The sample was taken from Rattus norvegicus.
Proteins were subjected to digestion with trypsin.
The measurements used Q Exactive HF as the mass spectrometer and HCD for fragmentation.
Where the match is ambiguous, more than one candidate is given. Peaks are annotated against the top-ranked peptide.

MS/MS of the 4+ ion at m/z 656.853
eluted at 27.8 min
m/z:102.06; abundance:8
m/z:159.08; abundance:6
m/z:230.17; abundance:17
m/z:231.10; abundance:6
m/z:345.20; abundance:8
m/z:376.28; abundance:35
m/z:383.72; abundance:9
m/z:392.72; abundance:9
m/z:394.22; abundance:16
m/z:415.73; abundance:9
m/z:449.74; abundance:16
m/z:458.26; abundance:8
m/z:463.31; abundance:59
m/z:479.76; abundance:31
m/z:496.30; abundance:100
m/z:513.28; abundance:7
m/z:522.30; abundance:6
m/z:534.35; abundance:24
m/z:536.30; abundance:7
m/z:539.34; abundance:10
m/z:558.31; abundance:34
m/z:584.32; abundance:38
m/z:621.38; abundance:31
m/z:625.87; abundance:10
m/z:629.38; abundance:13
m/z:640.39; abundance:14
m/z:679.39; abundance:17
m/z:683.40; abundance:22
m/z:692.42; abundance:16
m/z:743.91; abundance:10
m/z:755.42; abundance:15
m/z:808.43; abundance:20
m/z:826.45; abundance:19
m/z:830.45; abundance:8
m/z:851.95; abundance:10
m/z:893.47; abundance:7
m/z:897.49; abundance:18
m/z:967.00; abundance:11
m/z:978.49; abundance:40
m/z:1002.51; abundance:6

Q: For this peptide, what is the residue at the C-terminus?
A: Lysine [K].

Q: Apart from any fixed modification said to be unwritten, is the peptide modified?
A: Yes - a TMT 6/10/11-plex tag on the N-terminus, a TMT 6/10/11-plex tag on K9 and a TMT 6/10/11-plex tag on K19.

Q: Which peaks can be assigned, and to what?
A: y2 = 463.31 | b4 = 584.32 | y1 = 376.28 | y4 = 621.38 | y3 = 534.35 | b5 = 683.40 | b11++ = 808.43 | tag ion = 230.17 | b9++ = 679.39 | y5 = 692.42 | b14++ = 967.00 | b10++ = 743.91 | b12++ = 851.95 | imm. E = 102.06 | b1 = 345.20 | b13-H2O++ = 893.47 | b15++ = 1002.51 | int AS = 159.08 | int TE = 231.10

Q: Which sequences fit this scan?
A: [TMT6plex]-DPAAVTESK[TMT6plex]EESTEASASK[TMT6plex] - 99%

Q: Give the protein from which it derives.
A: Histocompatibility 13 (Predicted), isoform CRA_d (Hm13, A6KHP9), residues 353 to 371.